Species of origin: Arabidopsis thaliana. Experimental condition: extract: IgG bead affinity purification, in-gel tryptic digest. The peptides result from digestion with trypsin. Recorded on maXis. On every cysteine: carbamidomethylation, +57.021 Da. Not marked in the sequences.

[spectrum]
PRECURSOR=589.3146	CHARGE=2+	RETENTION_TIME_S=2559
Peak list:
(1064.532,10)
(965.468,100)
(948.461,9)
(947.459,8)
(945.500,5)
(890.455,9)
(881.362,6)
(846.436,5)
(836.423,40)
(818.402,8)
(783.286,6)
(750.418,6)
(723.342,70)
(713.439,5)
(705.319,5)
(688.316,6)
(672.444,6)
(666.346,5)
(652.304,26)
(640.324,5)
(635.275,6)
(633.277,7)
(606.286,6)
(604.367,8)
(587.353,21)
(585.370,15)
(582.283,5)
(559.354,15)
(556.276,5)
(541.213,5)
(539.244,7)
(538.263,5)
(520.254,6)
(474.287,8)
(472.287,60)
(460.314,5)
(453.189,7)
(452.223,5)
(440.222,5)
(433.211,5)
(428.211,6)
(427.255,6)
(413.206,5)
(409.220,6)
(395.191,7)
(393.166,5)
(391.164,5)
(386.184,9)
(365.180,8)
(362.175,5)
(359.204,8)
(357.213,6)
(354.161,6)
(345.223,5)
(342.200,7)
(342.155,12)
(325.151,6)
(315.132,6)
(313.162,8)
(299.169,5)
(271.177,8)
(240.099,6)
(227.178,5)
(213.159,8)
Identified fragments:
409.220 → y3 +FSR
538.263 → y4 +E
652.304 → y5 +N
723.342 → y6 +A
362.175 → y6^2+
836.423 → y7 +L
965.468 → y8 +E
1064.532 → y9 +V
213.159 → b2 +LV
342.200 → b3 +E
520.254 → y4-H2O
635.275 → y5-NH3
947.459 → y8-H2O
299.169 → int(LAN)
315.132 → int(ANE)
428.211 → int(ELAN)
948.461 → y8-H2O M+1
Sequences that fit:
- LVELANEFSR (99%)
Elemental formula: C52H84N14O17; Monoisotopic mass: 1176.6139 Da; Matched intensity: 46%; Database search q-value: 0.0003; Observed mass: 1176.615 Da; Order taken from the database: F8-R10